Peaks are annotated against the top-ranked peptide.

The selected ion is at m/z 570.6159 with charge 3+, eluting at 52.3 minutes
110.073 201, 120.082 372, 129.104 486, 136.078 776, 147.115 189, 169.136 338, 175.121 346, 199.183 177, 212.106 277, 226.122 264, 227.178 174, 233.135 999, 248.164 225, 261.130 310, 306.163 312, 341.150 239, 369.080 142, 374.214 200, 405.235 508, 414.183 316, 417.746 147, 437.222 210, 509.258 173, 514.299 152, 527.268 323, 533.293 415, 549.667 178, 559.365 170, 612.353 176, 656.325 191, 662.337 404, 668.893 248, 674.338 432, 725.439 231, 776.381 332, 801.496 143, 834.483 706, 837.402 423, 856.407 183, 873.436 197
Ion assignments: y1 (175.121), y2 (306.163), y3 (405.235), y4 (533.293), y5 (662.337), y6 (776.381), y7 (873.436), y7++ (437.222), b3 (414.183), b4 (527.268), b5 (674.338), b6 (837.402), y7-NH3 (856.407), b4-H2O (509.258), b5-H2O (656.325), internal-PN (212.106), internal-PNE (341.150), Imm-H (110.073), Imm-F (120.082), Imm-Y (136.078)
ID: EFHLFYPNEQVMR 99%
PTMs: none
Formula: C79H112N20O21S
Mass error: +13.3 ppm
Intensity explained: 54%
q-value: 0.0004
Precursor neutral mass: 1708.826 Da
Order not fixed by the main ion series: E1-H3

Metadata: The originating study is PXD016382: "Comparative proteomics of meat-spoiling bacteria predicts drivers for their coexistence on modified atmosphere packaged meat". Sample conditions: material: bacterial cells; medium: meat simulation medium; time: exponential growth phase. Proteolytic enzyme: trypsin. These are HCD spectra acquired on Q Exactive HF-X.